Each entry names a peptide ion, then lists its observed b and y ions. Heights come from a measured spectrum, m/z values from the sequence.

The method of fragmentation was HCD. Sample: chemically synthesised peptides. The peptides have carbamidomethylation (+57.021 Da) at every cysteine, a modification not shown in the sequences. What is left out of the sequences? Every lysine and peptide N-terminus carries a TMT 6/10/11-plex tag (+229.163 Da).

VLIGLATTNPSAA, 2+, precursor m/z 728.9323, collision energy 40
1112.69 0.100 "b9"
998.64 0.040 "b8"
897.60 0.170 "b7"
796.55 0.590 "b6"
725.51 0.870 "b5"
612.43 1.000 "b4"
555.41 0.450 "b3"
442.32 0.580 "b2"
345.18 0.320 "y4"
329.24 0.360 "b1"
248.12 0.080 "y3"
161.09 0.030 "y2"

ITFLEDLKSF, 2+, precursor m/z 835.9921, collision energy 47
948.52 0.460 "b6"
833.50 0.130 "b5"
723.46 0.210 "y4"
704.45 0.230 "b4"
610.38 0.230 "y3"
591.37 0.530 "b3"
444.30 0.870 "b2"
343.25 1.000 "b1"

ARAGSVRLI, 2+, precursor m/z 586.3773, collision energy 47
771.47 0.841 "b6"
715.45 0.455 "y7"
672.40 0.386 "b5"
644.41 0.500 "y6"
587.39 0.114 "y5"
528.35 0.068 "b3"
520.83 0.318 "b8²⁺"
500.36 0.091 "y4"
464.29 1.000 "b7²⁺"
457.31 0.341 "b2"
401.29 0.205 "y3"
336.70 0.432 "b5²⁺"
322.71 0.409 "y6²⁺"
301.21 0.545 "b1"
293.19 0.068 "b4²⁺"
250.68 0.114 "y4²⁺"
245.19 0.386 "y2"
132.10 0.318 "y1"